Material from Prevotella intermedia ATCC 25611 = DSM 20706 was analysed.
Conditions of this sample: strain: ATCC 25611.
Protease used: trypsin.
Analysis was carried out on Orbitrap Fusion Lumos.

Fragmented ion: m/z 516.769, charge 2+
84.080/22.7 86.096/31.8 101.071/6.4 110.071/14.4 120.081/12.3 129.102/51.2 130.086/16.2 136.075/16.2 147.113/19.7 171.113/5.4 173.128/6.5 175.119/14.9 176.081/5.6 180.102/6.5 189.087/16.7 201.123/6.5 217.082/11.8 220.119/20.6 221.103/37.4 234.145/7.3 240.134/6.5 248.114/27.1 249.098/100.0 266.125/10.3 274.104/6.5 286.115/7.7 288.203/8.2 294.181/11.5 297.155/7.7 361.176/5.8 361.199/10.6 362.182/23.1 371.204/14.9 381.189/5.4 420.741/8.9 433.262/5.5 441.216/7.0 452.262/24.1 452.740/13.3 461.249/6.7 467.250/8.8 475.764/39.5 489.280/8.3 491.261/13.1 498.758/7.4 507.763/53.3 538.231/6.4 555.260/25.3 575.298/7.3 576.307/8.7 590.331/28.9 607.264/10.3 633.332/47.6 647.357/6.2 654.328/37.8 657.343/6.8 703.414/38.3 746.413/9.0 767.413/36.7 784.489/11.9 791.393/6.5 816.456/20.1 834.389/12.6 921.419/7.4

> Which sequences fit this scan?
QHIVNM[Oxidation]FK (firm, 99%)

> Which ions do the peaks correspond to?
84.080: imm. K-NH3
86.096: imm. L/I
101.071: a1
110.071: imm. H
120.081: imm. F
129.102: y1-H2O
130.086: y1-NH3
147.113: y1
248.114: b2-H2O
249.098: b2-NH3
266.125: b2
294.181: y2
361.176: b6-H2O++
361.199: b3-H2O
362.182: b3-NH3
420.741: y7-CH4SO++
441.216: y3
452.740: y7++
461.249: b4-NH3
491.261: y4-CH4SO
507.763: p-H2O++
538.231: y4-NH3
555.260: y4
575.298: b5-NH3
590.331: y5-CH4SO
654.328: y5
703.414: y6-CH4SO
767.413: y6

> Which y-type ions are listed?
y1, y2, y3, y4, y5, y6 and y7.